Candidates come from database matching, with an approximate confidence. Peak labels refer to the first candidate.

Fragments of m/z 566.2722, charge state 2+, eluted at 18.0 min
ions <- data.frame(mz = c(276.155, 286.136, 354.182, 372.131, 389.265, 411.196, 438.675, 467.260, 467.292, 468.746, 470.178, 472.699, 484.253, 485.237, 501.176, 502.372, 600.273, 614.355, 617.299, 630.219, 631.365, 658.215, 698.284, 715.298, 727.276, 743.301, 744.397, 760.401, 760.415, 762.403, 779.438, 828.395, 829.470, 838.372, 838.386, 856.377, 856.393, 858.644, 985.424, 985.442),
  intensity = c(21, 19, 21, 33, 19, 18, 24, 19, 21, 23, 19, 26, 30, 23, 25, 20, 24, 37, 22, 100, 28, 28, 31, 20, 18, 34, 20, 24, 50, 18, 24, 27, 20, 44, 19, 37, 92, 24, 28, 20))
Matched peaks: {"y2": 276.155, "y5": 631.365, "y6": 760.415, "b2": 372.131, "b3": 501.176, "b4": 630.219, "b5": 743.301, "b6": 856.393, "b7": 985.424, "b6-H2O": 838.372, "a6": 828.395}
Interpretation: Y(ph)KEELIEK - very strong
Modified residues: phosphorylation on Y1
Elemental formula: C48H79N10O19P
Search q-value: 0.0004
Neutral mass: 1130.530 Da

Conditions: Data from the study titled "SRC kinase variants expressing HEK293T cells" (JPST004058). The sample is from Homo sapiens. The sample was digested using trypsin.